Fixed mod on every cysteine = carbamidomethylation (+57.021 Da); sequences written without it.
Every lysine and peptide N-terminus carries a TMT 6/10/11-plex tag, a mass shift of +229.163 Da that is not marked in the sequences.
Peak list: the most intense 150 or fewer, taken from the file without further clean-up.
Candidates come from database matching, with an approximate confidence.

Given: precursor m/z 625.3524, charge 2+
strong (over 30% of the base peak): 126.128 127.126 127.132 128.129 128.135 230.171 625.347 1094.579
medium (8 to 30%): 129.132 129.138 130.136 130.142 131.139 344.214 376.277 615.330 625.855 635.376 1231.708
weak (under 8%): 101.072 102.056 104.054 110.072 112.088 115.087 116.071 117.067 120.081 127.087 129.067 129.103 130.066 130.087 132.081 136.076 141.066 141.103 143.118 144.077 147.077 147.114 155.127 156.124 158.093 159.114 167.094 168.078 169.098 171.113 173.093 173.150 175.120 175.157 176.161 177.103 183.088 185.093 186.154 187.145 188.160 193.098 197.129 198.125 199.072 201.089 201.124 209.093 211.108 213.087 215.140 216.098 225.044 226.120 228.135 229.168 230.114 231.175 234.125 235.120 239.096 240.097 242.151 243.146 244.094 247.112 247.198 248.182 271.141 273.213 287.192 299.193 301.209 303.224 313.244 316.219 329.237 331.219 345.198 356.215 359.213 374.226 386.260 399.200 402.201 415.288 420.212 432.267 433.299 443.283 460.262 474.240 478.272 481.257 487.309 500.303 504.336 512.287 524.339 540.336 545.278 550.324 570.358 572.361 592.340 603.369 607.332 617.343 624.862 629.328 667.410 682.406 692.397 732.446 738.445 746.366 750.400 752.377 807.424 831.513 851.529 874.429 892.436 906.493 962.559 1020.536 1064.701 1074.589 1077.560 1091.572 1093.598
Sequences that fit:
1) NVGDMQK: 99%
Modified residues: only the fixed ones
Elemental formula: C47[13C]8H94N12[15N]2O16S
Measured neutral mass: 1248.690 Da
Residues the ladder does not order: none
Peak annotations:
101.072 → Imm-Q
104.054 → Imm-M
126.128 → reporter
127.126 → reporter
127.132 → reporter
128.129 → reporter
128.135 → reporter
129.132 → reporter
129.138 → reporter
130.136 → reporter
130.142 → reporter
131.139 → reporter
230.171 → tag ion
231.175 → tag ion 13C
316.219 → a1
344.214 → b1
376.277 → y1
415.288 → a2
443.283 → b2
487.309 → y2-NH3
500.303 → b3
504.336 → y2
615.330 → b4
635.376 → y3
746.366 → b5
750.400 → y4
807.424 → y5
874.429 → b6
906.493 → y6

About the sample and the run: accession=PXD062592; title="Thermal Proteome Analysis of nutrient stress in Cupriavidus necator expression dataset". Organism of origin: Cupriavidus necator H16. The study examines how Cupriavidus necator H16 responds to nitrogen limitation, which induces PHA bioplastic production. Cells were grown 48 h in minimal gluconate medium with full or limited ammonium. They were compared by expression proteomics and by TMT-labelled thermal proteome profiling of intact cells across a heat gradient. The proteins were cleaved with trypsin. The peptides were measured on Q Exactive. The peak lists were processed by MaxQuant, which moves fragments of known charge to their 1+ m/z.